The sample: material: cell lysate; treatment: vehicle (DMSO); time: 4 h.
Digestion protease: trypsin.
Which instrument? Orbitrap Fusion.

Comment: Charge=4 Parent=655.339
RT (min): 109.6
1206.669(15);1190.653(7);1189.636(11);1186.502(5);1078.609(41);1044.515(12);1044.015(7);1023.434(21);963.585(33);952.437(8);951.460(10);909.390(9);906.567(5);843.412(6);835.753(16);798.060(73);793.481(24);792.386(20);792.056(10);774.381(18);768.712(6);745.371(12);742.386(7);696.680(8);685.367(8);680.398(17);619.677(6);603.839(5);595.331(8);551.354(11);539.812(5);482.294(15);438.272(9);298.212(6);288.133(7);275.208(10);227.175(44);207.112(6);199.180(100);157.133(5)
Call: LLASFGKDTSDNYQDGLLELYKK, probability 99%
Modified residues: none; Chemical formula: C118H184N28O39; Monoisotopic mass: 2617.3275 Da; Cleavages seen: 18 of 22
Assigned peaks:
1206.669(15) y10;1190.653(7) ?;1189.636(11) y10-NH3;1186.502(5) ?;1078.609(41) y9;1044.515(12) y18²⁺ isotope;1044.015(7) y18²⁺;1023.434(21) ?;963.585(33) y8;952.437(8) ?;951.460(10) y16²⁺;909.390(9) ?;906.567(5) y7;843.412(6) y14²⁺;835.753(16) y22³⁺;798.060(73) y21³⁺;793.481(24) y6;792.386(20) ?;792.056(10) ?;774.381(18) y20³⁺;768.712(6) ?;745.371(12) y19³⁺;742.386(7) y12²⁺;696.680(8) ?;685.367(8) y11²⁺;680.398(17) y5;619.677(6) ?;603.839(5) y10²⁺;595.331(8) y10-NH3²⁺;551.354(11) y4;539.812(5) y9²⁺;482.294(15) y8²⁺;438.272(9) y3;298.212(6) b3;288.133(7) ?;275.208(10) y2;227.175(44) b2;207.112(6) ?;199.180(100) a2;157.133(5) ?